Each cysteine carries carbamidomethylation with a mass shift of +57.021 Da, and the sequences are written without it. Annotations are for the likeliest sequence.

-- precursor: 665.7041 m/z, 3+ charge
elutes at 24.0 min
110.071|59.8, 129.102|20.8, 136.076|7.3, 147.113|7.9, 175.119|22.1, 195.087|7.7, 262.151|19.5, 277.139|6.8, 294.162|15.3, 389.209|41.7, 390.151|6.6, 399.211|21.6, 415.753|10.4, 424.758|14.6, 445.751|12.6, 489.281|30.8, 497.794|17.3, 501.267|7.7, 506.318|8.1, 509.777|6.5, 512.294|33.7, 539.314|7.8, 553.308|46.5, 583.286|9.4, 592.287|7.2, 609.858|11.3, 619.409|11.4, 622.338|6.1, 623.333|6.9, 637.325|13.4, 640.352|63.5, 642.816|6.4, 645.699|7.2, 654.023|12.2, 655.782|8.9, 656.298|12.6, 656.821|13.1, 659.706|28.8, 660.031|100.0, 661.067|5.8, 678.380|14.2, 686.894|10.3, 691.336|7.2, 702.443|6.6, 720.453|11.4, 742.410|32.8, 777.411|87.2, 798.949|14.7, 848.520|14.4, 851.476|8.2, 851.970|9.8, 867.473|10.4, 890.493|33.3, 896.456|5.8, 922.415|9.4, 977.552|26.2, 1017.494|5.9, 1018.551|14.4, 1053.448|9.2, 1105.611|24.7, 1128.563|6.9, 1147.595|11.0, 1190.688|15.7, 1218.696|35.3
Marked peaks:
175.119 y1 +R
262.151 y2 +S
399.211 y3 +H
512.294 y4 +L
640.352 y5 +Q
777.411 y6 +H
389.209 y6++
890.493 y7 +L
445.751 y7++
1018.551 y8 +Q
509.777 y8++
1147.595 y9 +E
851.476 y14++
506.318 b4
619.409 b5 +L
720.453 b6 +T
848.520 b7 +Q
424.758 b7++
977.552 b8 +E
489.281 b8++
1105.611 b9 +Q
553.308 b9++
1218.696 b10 +L
609.858 b10++
678.380 b11++ +H
742.410 b12++ +Q
798.949 b13++ +L
867.473 b14++ +H
622.338 y5-H2O
623.333 y5-NH3
501.267 y8-NH3++
277.139 b2-NH3
702.443 b6-H2O
415.753 b7-H2O++
659.706 parent-H2O+++
660.031 parent-NH3+++
110.071 imm H
Call: HRLVLTQEQLHQLHSR, confident
Formula: C86H143N31O24 | Precursor error: -0.9 ppm | Bond coverage: 13 of 15 | Stretches of unproven order: H1-R2, L3-V4

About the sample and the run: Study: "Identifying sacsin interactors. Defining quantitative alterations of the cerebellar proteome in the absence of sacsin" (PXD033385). The study covers Homo sapiens and Mus musculus. Experimental condition: strain: C57BL/6; material: cerebellum; genotype: wild type; extract: whole tissue lysate (8 M urea); method: Orbitrap Exploris 480. The protease used was trypsin. Fragmentation: HCD.